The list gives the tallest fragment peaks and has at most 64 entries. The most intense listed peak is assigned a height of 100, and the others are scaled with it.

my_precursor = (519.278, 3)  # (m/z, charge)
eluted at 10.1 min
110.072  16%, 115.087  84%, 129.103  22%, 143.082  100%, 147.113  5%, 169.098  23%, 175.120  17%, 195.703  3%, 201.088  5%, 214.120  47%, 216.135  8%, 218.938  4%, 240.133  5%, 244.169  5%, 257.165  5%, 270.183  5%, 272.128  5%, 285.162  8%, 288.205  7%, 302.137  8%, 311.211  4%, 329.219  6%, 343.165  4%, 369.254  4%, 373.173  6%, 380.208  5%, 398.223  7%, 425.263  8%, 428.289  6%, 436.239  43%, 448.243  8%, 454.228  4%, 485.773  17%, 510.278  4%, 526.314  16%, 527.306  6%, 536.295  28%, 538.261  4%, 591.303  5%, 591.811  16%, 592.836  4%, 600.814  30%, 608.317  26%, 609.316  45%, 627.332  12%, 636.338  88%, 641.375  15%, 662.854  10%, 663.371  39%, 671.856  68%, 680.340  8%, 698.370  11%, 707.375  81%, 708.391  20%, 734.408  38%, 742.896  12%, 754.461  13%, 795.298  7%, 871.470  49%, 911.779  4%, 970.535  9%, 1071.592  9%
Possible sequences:
- AAAAAETVHAHTHLR, probability 99%
PTMs: none
Matched intensity: 75%
Bonds covered: 14 of 14
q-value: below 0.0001
Precursor neutral mass: 1554.812 Da
Order not shown by the fragments: none
Explained peaks:
175.120 → y1
288.205 → y2
425.263 → y3
526.314 → y4
663.371 → y5
734.408 → y6
871.470 → y7
436.239 → y7^2
970.535 → y8
485.773 → y8^2
1071.592 → y9
536.295 → y9^2
600.814 → y10^2
636.338 → y11^2
671.856 → y12^2
448.243 → y12^3
707.375 → y13^2
742.896 → y14^2
143.082 → b2
214.120 → b3
591.811 → y10-H2O^2
627.332 → y11-H2O^2
662.854 → y12-H2O^2
698.370 → y13-H2O^2
115.087 → a2
201.088 → int(AE)
302.137 → int(AET)
343.165 → int(AAAE)
373.173 → int(AAET)
110.072 → immonium H

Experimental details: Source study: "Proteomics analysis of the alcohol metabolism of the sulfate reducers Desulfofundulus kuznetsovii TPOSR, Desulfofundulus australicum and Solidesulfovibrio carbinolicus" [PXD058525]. Sample conditions: material: cells; genotype: wild type; treatment: electron donor: methanol; dose: 20 mM; medium: sulfate basal medium with cobalt and vitamin B12; time: mid-exponential phase. Protease used: trypsin. The mass spectrometer used was Orbitrap Exploris 480, with HCD as the fragmentation method.